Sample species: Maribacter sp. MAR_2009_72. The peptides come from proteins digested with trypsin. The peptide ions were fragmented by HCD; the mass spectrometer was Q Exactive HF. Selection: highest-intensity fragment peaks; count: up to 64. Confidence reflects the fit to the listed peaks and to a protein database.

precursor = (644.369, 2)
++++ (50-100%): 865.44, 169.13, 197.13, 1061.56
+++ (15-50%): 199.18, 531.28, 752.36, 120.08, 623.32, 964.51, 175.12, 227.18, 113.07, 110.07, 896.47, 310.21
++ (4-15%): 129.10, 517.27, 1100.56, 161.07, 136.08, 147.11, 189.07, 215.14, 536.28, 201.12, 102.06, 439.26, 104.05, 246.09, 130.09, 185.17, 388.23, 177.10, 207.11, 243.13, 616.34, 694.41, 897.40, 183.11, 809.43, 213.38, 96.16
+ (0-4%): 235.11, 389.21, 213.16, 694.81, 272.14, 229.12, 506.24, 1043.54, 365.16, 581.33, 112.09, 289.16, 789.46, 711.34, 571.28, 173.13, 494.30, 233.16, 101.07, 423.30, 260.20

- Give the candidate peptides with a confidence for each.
  ILPVLESFVDR
Estimated confidence: near certain

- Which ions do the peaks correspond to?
  175.12 -> y1 | 389.21 -> y3 | 536.28 -> y4 | 623.32 -> y5 | 752.36 -> y6 | 865.44 -> y7 | 964.51 -> y8 | 1061.56 -> y9 | 531.28 -> y9^2+ | 227.18 -> b2 | 423.30 -> b4 | 272.14 -> y2-H2O | 1043.54 -> y9-H2O | 199.18 -> a2 | 169.13 -> internal-PV-CO | 185.17 -> internal-VL-CO | 197.13 -> internal-PV | 207.11 -> internal-SF-CO | 213.16 -> internal-VL | 215.14 -> internal-LE-CO | 235.11 -> internal-SF | 243.13 -> internal-LE | 310.21 -> internal-LPV | 439.26 -> internal-PVLE | 102.06 -> E immonium | 112.09 -> R-NH3 immonium | 120.08 -> F immonium
Likely co-fragmented peptide: GMGFSDLSSFLK, charge 2, m/z 644.82; its peaks: 147.11 -> y1 | 189.07 -> b2 | 246.09 -> b3 | 260.20 -> y2 | 494.30 -> y4 | 581.33 -> y5 | 694.41 -> y6 | 896.47 -> y8 | 1100.56 -> y10